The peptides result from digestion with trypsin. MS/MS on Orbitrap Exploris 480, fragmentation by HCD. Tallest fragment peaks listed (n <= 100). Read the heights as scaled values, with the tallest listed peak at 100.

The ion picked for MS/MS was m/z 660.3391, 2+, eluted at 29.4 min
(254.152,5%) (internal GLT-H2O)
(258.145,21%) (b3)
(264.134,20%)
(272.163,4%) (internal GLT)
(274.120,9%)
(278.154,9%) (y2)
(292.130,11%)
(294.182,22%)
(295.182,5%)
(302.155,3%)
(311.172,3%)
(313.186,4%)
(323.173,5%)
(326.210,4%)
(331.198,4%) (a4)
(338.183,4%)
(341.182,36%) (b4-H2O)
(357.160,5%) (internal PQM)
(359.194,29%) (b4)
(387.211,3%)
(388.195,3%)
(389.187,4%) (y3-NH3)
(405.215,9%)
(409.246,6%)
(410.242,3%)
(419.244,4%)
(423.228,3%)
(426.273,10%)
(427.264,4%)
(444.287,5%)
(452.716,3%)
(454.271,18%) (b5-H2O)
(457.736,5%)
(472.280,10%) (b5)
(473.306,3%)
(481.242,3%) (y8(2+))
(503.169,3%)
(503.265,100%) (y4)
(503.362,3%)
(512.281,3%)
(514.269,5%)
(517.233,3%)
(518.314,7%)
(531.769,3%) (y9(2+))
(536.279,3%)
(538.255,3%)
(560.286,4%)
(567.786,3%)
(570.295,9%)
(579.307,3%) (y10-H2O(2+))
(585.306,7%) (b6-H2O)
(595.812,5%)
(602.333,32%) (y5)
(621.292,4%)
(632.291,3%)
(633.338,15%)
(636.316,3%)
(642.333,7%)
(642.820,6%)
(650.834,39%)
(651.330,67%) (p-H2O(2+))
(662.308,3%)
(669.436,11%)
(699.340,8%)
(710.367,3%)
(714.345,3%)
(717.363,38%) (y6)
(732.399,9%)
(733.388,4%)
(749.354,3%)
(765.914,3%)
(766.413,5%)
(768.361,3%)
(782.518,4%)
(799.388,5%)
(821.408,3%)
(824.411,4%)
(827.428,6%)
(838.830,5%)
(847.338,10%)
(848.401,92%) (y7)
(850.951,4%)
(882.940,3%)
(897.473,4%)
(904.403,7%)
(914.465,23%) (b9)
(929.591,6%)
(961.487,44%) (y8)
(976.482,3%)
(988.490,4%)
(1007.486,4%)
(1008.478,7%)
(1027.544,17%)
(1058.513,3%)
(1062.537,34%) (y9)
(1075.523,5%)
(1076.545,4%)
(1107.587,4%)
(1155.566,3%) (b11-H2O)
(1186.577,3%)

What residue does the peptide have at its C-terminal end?
K = lysine.

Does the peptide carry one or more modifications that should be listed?
No, none to report.

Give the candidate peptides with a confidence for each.
SGLTLMDVPQMK
Reliability: 99%

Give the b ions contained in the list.
b3, b4, b5 and b9.